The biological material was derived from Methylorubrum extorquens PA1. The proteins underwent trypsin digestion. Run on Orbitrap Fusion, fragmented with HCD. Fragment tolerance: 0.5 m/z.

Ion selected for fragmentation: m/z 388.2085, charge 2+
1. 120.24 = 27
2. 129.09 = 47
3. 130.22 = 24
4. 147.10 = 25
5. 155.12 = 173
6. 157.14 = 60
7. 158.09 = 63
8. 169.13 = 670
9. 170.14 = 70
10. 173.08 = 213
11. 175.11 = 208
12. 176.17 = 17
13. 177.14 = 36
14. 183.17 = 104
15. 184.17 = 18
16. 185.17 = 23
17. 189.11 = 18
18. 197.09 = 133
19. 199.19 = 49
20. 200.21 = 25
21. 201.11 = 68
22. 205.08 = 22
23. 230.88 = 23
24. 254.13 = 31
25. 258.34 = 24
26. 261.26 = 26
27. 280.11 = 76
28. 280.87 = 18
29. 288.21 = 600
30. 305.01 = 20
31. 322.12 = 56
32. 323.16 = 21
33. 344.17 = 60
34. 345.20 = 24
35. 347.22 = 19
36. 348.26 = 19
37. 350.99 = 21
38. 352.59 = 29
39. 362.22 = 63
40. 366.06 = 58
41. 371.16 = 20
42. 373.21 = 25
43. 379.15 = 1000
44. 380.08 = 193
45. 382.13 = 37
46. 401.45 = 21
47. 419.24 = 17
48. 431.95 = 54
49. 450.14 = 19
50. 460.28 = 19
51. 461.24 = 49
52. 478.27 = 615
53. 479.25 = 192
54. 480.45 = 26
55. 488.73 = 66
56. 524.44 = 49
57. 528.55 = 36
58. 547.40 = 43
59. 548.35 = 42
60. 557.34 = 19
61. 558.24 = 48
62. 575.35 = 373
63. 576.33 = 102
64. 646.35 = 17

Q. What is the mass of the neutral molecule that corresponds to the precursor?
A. Taking the proton mass 1.00728 off the m/z and then multiplying by 2 gives 774.402 Da.

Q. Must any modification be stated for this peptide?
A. No reportable modification.

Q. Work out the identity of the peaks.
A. 157.14 = y1-H2O | 158.09 = y1-NH3 | 173.08 = a2 | 175.11 = y1 | 183.17 = b2-H2O | 201.11 = b2 | 280.11 = b3-H2O | 288.21 = y5++ | 322.12 = y2 | 362.22 = y3-NH3 | 461.24 = y4-NH3 | 478.27 = y4 | 479.25 = y4 M+1 | 575.35 = y5 | 576.33 = y5 M+1

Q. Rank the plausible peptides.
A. EAPVGFR [99%]